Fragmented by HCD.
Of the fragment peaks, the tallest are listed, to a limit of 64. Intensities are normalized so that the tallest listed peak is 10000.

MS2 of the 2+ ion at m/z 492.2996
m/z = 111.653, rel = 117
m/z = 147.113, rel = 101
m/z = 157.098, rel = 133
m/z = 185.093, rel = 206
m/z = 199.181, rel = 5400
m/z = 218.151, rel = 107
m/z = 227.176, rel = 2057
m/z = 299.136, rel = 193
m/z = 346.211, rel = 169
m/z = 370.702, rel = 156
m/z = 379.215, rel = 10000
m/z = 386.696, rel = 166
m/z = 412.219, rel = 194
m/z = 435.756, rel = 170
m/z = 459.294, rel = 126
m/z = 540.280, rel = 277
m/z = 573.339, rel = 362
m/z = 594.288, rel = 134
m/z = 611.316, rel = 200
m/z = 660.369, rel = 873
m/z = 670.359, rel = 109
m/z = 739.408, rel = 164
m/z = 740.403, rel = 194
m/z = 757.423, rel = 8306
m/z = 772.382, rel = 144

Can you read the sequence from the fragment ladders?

The neutral mass of the precursor (m/z 492.2996, 2+) is 982.585 Da.

y ladder (C-terminus first), start = water + proton (19.018):
y1 147.113: +128.095 = K
y2 218.151: +71.038 = A
y3 346.211: +128.060 = Q
y4 459.294: +113.083 = L/I
y5 573.339: +114.045 = N
y6 660.369: +87.030 = S
y7 757.423: +97.054 = P
Going from the last y ion to the whole peptide (MH+): 226.17 = maybe L/I + L/I

These singly charged ions give only part of the sequence: [226.17 Da]PSNLQAK. L = Leu or Ile.

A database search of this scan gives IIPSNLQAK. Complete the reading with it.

226.17: II, 226.168 by calculation
Calculated mass 982.581 Da; observed 982.585 Da.

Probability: 0.99
Ion assignments:
147.113,y1
157.098,PS-CO internal
185.093,PS internal
199.181,a2
218.151,y2
227.176,b2
299.136,PSN internal
346.211,y3
370.702,y7-NH3²⁺
379.215,y7²⁺
412.219,IPSN internal
435.756,y8²⁺
459.294,y4
540.280,PSNLQ internal
573.339,y5
611.316,PSNLQA internal
660.369,y6
739.408,y7-H2O
757.423,y7